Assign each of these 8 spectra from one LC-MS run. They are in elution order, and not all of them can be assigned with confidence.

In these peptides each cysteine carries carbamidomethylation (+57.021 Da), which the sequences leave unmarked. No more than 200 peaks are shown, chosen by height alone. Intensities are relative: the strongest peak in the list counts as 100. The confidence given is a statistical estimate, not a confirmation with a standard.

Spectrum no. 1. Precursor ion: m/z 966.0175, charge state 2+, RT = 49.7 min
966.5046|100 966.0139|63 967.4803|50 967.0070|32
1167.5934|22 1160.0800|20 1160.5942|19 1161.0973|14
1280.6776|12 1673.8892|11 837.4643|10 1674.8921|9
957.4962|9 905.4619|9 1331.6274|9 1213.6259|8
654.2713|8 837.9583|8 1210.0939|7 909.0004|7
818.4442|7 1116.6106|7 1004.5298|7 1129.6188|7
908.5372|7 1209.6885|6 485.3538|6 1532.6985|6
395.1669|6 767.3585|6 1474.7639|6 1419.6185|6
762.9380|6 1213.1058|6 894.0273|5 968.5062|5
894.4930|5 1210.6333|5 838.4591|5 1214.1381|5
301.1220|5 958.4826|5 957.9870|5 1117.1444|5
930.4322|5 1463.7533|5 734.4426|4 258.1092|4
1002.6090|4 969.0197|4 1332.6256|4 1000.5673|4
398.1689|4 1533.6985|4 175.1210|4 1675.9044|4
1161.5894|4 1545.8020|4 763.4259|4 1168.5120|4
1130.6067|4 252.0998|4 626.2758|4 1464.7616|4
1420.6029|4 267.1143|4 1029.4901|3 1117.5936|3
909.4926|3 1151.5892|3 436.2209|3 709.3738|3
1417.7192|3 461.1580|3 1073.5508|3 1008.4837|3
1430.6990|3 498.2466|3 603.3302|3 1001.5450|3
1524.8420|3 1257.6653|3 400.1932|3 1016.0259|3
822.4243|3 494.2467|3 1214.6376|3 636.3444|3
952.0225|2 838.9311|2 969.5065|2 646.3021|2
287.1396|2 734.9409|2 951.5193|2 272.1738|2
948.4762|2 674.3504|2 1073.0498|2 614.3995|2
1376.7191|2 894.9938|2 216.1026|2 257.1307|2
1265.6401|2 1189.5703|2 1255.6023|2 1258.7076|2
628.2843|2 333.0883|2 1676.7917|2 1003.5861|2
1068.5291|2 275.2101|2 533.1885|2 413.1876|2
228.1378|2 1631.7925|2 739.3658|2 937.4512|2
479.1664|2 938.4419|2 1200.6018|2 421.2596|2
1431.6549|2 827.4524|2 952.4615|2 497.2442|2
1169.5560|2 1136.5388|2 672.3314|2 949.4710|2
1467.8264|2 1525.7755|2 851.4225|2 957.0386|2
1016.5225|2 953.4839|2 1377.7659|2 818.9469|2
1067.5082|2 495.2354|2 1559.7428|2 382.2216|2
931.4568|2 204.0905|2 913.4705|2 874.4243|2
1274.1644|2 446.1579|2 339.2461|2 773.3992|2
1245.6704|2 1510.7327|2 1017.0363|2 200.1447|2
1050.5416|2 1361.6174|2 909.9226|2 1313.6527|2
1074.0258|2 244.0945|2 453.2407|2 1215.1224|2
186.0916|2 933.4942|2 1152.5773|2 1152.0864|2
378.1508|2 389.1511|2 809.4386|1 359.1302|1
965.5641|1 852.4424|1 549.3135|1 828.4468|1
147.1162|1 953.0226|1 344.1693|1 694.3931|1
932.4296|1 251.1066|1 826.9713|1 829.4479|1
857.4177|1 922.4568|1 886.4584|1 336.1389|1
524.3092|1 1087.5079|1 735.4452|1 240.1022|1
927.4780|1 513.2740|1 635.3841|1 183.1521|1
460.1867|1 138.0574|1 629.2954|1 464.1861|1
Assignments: 175.12 y1, 251.11 a2, 389.15 b3-H2O, 421.26 y3, 464.19 b4, 635.38 y5, 762.94 y13²⁺, 818.44 y14-NH3²⁺, 818.95 y14-NH3²⁺+i, 826.97 y14²⁺, 931.46 b8, 957.50 precursor-NH3²⁺, 966.01 precursor²⁺, 1000.57 y8, 1068.53 b9, 1129.62 y9, 1467.83 y12, 1524.84 y13
Best match: DYQGPLKEHEVTIFVR
Posterior probability: 90%
Lower-ranked matches: n/a

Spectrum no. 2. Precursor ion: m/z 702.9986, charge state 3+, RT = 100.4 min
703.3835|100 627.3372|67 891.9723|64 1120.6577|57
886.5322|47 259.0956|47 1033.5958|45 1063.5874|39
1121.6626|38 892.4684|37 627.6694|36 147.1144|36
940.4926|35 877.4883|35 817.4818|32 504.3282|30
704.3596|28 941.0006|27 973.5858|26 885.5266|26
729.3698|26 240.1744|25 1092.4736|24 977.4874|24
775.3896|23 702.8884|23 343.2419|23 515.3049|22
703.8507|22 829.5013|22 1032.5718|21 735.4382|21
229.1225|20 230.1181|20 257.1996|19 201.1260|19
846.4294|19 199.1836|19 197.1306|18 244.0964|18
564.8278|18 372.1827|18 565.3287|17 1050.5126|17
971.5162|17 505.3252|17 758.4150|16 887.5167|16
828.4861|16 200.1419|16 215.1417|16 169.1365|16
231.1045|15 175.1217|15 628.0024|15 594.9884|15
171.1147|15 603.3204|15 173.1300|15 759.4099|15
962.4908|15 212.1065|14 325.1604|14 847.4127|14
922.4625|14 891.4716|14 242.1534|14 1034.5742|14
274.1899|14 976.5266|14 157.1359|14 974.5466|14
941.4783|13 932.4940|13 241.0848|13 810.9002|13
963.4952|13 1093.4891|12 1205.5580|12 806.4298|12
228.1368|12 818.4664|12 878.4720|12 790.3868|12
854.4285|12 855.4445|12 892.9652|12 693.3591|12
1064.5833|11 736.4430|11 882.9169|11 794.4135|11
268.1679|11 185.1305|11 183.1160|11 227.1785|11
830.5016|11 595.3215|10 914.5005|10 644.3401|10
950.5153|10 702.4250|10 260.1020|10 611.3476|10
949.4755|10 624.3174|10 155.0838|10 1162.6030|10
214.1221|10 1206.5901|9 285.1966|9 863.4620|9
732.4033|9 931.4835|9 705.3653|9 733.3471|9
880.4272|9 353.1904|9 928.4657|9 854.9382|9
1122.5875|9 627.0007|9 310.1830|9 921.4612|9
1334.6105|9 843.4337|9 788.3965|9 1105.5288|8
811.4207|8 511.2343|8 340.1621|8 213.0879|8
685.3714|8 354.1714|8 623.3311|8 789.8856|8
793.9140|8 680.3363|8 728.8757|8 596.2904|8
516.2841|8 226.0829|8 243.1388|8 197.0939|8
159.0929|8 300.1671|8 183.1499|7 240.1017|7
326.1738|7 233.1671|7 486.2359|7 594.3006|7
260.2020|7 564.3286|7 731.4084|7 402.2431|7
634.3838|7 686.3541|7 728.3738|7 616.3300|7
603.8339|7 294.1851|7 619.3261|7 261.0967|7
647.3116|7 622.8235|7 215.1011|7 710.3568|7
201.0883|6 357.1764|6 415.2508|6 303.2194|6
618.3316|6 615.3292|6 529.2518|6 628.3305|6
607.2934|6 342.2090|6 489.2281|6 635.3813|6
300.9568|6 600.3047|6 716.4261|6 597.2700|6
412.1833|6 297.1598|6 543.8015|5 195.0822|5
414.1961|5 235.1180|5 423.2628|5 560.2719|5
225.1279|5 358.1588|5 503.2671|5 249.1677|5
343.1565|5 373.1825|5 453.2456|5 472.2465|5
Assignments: 147.11 y1, 197.09 b2-H2O, 215.10 b2, 303.22 y2, 325.16 b3-H2O, 414.20 b4, 489.23 y8²⁺, 515.30 y4, 624.32 b6-H2O, 644.34 y5, 733.35 y12²⁺, 775.39 y6, 789.89 y13²⁺, 790.39 y13²⁺+i, 846.43 y7, 882.92 y15²⁺, 1092.47 y9, 1205.56 y10, 1334.61 y11
Best match: [Acetyl]-ATQADLMELDMAMEPDRK
Posterior probability: 90%
Lower-ranked matches: n/a

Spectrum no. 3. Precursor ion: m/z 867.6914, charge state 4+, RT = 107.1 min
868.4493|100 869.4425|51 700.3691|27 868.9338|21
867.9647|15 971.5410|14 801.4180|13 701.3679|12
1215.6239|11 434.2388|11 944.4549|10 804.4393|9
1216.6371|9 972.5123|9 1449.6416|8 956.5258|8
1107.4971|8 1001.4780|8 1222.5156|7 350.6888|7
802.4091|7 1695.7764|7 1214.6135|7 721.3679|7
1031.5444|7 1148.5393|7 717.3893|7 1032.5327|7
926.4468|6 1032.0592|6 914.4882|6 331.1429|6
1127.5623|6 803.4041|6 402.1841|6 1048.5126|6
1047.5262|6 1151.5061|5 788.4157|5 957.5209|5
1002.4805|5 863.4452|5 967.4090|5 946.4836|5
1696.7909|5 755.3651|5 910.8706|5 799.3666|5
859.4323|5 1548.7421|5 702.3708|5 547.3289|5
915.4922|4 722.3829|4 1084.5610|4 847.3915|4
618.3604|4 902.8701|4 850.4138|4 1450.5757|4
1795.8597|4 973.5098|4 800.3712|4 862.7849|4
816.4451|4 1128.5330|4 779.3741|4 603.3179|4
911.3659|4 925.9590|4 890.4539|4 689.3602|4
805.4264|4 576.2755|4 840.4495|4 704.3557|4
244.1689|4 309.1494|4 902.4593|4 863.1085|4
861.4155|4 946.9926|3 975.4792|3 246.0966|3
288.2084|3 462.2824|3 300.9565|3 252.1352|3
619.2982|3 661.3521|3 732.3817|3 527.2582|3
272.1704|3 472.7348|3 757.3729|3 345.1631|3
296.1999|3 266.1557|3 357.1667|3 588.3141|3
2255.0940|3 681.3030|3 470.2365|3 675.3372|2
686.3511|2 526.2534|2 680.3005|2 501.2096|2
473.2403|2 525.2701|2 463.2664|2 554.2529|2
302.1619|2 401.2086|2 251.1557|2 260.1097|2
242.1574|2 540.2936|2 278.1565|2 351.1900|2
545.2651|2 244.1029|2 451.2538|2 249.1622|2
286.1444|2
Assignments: 252.14 internal PPG, 260.11 b3, 302.16 y5²⁺, 350.69 y6²⁺, 351.19 y6²⁺+i, 357.17 b4, 401.21 y7²⁺, 526.25 internal PPTTE, 603.32 y5, 700.37 y6, 701.37 y6+i, 702.37 y6+2i, 721.37 b8, 801.42 y7, 914.49 y8, 915.49 y8+i, 944.45 y18-NH3²⁺, 946.48 b11, 1001.48 y19²⁺, 1047.53 b12, 1215.62 b14, 1216.64 b14+i
Best match: GAMPPAPVPAGTPAPPGPATM[Oxidation]MPDGTLGLTPPTTER
Posterior probability: 45%
Lower-ranked matches: GAMPPAPVPAGTPAPPGPATMM[Oxidation]PDGTLGLTPPTTER (prob. 40%)

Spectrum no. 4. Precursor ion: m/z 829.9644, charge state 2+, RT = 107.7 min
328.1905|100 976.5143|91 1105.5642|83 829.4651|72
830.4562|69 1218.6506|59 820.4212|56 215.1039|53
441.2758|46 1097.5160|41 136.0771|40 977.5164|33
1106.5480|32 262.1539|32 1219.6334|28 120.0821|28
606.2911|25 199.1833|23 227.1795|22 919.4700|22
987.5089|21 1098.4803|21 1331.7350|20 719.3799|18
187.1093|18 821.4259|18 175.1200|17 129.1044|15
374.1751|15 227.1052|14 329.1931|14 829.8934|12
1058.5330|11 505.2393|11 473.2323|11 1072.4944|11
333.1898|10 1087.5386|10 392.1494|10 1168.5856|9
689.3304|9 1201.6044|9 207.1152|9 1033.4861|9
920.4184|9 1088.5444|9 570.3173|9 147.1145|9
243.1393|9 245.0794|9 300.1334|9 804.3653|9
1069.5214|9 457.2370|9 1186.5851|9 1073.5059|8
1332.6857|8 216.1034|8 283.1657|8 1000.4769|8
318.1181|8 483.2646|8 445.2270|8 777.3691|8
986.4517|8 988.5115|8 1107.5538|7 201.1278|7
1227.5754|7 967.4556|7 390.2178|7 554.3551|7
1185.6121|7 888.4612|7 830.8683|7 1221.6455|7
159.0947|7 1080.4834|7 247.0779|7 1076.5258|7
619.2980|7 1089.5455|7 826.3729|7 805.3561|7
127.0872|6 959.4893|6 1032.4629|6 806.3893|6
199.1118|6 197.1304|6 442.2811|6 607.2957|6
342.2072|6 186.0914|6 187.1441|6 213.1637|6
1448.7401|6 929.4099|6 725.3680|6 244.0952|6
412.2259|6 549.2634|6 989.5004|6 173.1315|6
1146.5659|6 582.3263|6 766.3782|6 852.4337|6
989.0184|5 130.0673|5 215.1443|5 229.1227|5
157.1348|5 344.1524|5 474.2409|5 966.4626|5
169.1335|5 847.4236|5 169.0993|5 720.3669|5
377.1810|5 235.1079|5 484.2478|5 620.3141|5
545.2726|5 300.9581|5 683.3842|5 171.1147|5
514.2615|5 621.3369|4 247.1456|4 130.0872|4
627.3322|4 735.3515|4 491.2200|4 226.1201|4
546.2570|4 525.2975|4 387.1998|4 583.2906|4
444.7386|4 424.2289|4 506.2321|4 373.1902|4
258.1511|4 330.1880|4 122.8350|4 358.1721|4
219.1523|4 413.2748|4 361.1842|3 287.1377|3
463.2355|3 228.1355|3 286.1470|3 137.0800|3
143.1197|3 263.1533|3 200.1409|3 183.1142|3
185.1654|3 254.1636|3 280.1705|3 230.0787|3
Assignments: 175.12 y1, 185.17 internal VL-CO, 187.11 a2, 199.18 internal LL-CO, 213.16 internal VL, 215.10 b2, 227.18 internal LL, 244.10 internal QD, 262.15 y2, 328.19 b3, 329.19 b3+i, 377.18 y3, 441.28 b4, 442.28 b4+i, 505.24 y4, 554.36 b5, 606.29 y5, 607.30 y5+i, 719.38 y6, 820.42 y7, 821.43 y7+i, 959.49 y9-NH3, 976.51 y9, 977.52 y9+i, 1087.54 y10-H2O, 1088.54 y10-H2O+i, 1089.55 y10-H2O+2i, 1105.56 y10, 1201.60 y11-NH3, 1218.65 y11, 1331.74 y12
Best match: DVLLLEGVTLTQDSR
Posterior probability: 99%
Lower-ranked matches: n/a

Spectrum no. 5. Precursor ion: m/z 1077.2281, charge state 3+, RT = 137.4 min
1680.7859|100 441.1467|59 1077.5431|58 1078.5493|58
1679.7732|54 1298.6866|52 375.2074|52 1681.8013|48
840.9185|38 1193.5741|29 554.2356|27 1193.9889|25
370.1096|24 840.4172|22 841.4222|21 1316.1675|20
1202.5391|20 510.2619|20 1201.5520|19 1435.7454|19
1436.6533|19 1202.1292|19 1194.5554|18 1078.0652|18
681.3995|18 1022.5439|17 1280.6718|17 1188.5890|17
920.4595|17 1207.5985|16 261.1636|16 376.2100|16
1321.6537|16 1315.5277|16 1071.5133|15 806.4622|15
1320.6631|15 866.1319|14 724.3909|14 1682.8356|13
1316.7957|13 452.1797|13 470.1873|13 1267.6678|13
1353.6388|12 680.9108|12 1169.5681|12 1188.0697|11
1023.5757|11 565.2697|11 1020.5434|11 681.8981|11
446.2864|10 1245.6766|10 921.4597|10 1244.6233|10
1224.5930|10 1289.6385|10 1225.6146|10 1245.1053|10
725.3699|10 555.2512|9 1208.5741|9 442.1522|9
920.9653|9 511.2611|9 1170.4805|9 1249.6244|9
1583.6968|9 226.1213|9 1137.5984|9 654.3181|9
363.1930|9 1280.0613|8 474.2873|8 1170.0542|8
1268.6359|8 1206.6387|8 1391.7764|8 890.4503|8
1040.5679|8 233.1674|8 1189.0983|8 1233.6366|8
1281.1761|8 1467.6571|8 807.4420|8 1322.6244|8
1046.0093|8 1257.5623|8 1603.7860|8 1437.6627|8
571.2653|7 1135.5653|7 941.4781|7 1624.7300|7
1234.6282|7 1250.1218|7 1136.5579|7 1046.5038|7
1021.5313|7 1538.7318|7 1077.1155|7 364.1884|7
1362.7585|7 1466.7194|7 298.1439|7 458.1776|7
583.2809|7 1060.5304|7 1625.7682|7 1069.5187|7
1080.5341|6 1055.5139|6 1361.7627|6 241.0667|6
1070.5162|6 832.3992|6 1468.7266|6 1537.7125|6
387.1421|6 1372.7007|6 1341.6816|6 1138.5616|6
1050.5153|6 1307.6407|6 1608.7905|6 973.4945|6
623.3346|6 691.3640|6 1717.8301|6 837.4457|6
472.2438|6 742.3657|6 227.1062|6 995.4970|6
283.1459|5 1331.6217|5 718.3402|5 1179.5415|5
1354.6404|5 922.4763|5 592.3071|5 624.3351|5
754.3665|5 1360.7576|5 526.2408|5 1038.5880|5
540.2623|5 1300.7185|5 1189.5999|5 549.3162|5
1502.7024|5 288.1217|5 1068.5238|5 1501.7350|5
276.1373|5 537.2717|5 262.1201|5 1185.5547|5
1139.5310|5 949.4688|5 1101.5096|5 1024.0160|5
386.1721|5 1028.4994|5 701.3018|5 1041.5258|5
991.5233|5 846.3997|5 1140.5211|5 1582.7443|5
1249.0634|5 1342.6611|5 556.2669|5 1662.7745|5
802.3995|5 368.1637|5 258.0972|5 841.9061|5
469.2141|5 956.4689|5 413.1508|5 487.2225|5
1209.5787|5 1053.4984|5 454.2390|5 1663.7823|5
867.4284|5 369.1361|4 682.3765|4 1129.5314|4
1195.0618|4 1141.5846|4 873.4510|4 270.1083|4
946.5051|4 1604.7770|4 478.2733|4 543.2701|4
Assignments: 363.19 y3, 369.14 b4-NH3, 470.19 b5-NH3, 510.26 y4, 511.26 y4+i, 583.28 b6-NH3, 623.33 y5, 654.32 b7-NH3, 724.39 y6, 725.37 y13-NH3²⁺, 742.37 b8, 802.40 y14²⁺, 837.45 b9-H2O, 873.45 b17-H2O²⁺, 1022.54 y9, 1053.50 b11-H2O, 1071.51 b11, 1137.60 y10, 1188.07 y21²⁺, 1188.59 b23-NH3²⁺, 1189.10 b23-NH3²⁺+i, 1189.60 b23-NH3²⁺+2i, 1207.60 y11-NH3, 1224.59 y11, 1244.62 y22²⁺, 1245.11 b24-NH3²⁺, 1267.67 b13-H2O, 1268.64 b13-NH3, 1353.64 y12, 1354.64 y12+i, 1466.72 y13, 1603.79 y14, 1604.78 y14+i, 1608.79 b16-H2O, 1717.83 y15
Best match: QAGETIAALTDITNLNHLESDGQITIFTDK
Posterior probability: 90%
Lower-ranked matches: n/a

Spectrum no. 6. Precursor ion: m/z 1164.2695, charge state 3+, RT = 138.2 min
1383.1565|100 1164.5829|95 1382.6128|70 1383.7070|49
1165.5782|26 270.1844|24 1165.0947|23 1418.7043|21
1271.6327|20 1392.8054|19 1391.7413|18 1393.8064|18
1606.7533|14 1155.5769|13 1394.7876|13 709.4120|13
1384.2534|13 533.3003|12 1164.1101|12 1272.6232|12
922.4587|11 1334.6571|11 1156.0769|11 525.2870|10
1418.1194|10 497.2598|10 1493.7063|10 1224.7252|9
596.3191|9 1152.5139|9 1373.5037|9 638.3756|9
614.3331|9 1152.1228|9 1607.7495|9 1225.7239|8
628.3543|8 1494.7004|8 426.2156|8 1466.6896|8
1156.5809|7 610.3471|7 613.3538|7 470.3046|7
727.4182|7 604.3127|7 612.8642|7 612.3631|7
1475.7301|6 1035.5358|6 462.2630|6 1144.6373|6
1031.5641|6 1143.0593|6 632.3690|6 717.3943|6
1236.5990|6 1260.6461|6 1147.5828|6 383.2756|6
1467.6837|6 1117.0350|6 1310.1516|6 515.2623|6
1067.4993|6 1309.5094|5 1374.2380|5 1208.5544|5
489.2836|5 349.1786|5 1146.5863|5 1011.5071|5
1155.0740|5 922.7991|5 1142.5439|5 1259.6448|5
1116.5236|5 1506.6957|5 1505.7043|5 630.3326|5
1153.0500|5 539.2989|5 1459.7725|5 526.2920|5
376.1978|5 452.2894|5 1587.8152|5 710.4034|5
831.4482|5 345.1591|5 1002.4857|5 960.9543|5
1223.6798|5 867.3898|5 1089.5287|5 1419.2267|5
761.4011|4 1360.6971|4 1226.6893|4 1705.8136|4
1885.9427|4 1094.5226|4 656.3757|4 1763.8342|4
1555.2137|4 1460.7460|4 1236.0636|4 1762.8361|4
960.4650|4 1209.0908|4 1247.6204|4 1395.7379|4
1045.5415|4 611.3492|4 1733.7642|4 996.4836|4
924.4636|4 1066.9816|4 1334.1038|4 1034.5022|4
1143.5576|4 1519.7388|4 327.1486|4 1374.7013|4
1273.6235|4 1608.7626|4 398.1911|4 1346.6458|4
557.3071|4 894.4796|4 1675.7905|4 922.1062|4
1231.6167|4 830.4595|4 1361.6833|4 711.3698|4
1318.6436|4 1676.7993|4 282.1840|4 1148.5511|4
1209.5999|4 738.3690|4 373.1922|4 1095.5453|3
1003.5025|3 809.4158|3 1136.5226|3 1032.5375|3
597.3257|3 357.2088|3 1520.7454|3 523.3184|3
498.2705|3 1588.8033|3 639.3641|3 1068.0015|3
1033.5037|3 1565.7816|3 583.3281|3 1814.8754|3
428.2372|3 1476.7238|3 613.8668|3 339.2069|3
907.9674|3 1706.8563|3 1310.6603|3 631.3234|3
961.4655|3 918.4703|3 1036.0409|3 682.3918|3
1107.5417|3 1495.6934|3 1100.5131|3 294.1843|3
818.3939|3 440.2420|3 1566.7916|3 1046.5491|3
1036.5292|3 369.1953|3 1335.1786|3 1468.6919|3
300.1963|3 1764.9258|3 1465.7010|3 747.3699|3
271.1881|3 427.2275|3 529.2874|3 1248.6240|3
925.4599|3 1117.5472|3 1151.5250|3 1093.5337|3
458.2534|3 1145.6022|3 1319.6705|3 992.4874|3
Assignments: 270.18 b3, 271.19 b3+i, 349.18 y3, 383.28 b4, 452.29 b5-H2O, 462.26 y4, 470.30 b5, 497.26 y9-H2O²⁺, 533.30 y5, 632.37 y6, 638.38 b6-H2O, 656.38 b6, 709.41 b7-H2O, 727.42 b7, 761.40 y7, 924.46 y8, 925.46 y8+i, 1011.51 y9, 1107.54 y20²⁺, 1142.54 y21-NH3²⁺, 1231.62 b24-H2O²⁺, 1236.06 y23²⁺, 1271.63 y11, 1418.70 y12, 1505.70 y13, 1506.70 y13+i, 1762.84 y16, 1763.83 y16+i
Best match: AVVLSWAPPVGLSCGPHSGLSFPYSYEVALSDK
Posterior probability: 99%
Lower-ranked matches: n/a

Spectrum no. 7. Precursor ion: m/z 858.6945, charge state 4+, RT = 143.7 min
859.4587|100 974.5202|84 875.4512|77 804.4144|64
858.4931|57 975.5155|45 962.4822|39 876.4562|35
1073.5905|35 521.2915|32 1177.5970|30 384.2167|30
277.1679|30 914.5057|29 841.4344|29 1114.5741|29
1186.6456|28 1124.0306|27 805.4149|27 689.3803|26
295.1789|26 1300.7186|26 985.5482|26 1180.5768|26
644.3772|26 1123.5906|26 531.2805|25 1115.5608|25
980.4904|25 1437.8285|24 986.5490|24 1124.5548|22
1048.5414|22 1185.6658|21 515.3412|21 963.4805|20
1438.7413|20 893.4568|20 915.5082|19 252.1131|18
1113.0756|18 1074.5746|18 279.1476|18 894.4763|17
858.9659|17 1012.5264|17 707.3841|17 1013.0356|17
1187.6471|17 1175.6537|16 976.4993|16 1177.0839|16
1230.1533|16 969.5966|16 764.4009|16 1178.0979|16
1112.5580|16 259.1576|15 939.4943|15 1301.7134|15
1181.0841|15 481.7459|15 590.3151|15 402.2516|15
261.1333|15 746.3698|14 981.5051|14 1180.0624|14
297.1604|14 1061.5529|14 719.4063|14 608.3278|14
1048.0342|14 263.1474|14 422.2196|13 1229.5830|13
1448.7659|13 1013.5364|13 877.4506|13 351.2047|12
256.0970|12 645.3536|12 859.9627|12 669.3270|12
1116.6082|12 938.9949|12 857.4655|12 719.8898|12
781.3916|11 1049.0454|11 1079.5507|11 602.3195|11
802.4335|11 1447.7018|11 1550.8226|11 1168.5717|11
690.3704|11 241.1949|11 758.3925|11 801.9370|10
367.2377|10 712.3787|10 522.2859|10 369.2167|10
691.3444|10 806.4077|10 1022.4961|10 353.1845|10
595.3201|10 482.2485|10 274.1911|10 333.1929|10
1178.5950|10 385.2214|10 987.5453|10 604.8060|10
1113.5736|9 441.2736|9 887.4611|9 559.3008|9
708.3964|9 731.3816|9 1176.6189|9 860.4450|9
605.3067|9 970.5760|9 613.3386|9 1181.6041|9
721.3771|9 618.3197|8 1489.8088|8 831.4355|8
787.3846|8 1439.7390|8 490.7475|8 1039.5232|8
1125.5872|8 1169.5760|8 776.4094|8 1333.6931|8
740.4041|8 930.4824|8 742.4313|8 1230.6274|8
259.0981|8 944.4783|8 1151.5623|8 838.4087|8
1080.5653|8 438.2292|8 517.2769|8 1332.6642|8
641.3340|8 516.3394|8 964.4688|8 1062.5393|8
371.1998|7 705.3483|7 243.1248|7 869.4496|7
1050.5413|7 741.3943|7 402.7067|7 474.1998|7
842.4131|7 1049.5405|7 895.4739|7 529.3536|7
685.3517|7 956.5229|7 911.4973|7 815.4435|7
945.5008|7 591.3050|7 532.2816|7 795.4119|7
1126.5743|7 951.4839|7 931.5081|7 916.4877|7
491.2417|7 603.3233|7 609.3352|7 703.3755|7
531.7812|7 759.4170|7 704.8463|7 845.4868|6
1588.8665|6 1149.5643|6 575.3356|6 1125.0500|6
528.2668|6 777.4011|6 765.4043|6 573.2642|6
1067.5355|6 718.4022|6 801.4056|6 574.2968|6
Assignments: 252.11 b2, 274.19 y2, 402.25 y3, 402.71 y6²⁺, 422.22 b4, 438.23 y7²⁺, 481.75 b10-H2O²⁺, 482.25 b10-H2O²⁺+i, 490.75 b10²⁺, 515.34 y4, 521.29 b5, 531.28 b11-H2O²⁺, 531.78 b11-H2O²⁺+i, 532.28 b11-H2O²⁺+2i, 590.32 b6-H2O, 591.31 b6-NH3, 604.81 b12²⁺, 605.31 b12²⁺+i, 608.33 b6, 609.34 b6+i, 644.38 y5, 669.33 b13²⁺, 689.38 b7-H2O, 690.37 b7-NH3, 704.85 b14²⁺, 705.35 b14²⁺+i, 707.38 b7, 719.41 y12²⁺, 764.40 b8, 765.40 b8+i, 787.38 y6-NH3, 804.41 y6, 805.41 y6+i, 875.45 y7, 876.46 y7+i, 893.46 b9, 930.48 y15-NH3²⁺, 938.99 y15²⁺, 939.49 y15²⁺+i, 956.52 y8-H2O, 962.48 b10-H2O, 963.48 b10-H2O+i, 974.52 y8, 975.52 y8+i, 980.49 b10, 1012.53 y16²⁺, 1013.04 y16²⁺+i, 1013.54 y16²⁺+2i, 1039.52 y17-NH3²⁺, 1048.03 y17²⁺, 1048.54 y17²⁺+i, 1049.05 y17²⁺+2i, 1049.54 y17²⁺+3i, 1061.55 b11-H2O, 1062.54 b11-NH3, 1073.59 y9, 1079.55 b11, 1112.56 y18²⁺, 1168.57 y19-NH3²⁺, 1177.08 y19²⁺, 1180.06 b21²⁺, 1186.65 y10, 1187.65 y10+i, 1229.58 b22²⁺, 1300.72 y11, 1301.71 y11+i, 1447.70 y25-NH3²⁺, 1550.82 y13
Best match: NHGLVSVGESVEEAFYYIHNLVVACEIQVR
Posterior probability: 99%
Lower-ranked matches: n/a

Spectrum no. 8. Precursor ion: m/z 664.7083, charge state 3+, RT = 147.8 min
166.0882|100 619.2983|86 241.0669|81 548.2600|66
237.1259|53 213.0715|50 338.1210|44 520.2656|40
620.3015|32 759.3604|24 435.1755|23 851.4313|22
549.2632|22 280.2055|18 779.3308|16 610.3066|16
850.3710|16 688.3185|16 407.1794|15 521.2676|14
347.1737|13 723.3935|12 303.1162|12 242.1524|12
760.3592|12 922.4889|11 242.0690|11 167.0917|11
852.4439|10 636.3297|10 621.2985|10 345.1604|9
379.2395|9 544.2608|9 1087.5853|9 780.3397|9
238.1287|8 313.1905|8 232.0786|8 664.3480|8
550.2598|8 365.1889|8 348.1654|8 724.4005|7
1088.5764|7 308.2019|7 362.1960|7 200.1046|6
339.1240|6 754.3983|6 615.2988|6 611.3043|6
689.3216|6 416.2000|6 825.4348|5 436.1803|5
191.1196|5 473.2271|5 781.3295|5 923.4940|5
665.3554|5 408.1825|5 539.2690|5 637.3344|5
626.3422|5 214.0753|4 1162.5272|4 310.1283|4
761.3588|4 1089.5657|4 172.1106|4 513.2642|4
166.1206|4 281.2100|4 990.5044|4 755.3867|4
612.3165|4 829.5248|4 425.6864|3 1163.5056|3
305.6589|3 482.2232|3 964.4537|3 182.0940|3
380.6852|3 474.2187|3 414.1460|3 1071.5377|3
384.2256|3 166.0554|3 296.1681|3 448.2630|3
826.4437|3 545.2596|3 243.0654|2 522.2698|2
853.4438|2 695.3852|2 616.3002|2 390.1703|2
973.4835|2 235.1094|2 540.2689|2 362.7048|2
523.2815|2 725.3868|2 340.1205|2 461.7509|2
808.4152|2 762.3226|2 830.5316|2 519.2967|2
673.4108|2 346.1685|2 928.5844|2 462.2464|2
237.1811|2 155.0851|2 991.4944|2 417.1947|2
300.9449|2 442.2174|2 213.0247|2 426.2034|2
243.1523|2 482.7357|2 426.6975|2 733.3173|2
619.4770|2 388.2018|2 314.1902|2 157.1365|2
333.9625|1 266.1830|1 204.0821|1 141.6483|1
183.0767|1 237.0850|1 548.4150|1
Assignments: 172.11 y3²⁺, 204.08 a2, 232.08 b2, 345.16 b3, 442.22 b4, 473.23 y4-NH3, 539.27 b5, 540.27 b5+i, 610.31 b6, 611.30 b6+i, 754.40 y7-NH3
Best match: ACLPPAAINLLSIAPM[Oxidation]APR
Posterior probability: 85%
Lower-ranked matches: something unlisted (prob. 15%)

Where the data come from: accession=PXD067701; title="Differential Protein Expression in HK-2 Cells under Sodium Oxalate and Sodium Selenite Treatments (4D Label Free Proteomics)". Sample origin: Homo sapiens. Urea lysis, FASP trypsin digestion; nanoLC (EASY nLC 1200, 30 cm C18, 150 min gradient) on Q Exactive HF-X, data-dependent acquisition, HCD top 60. Sample details: strain: HK-2; material: cells. For digestion, trypsin was used. Peptides were fragmented with HCD.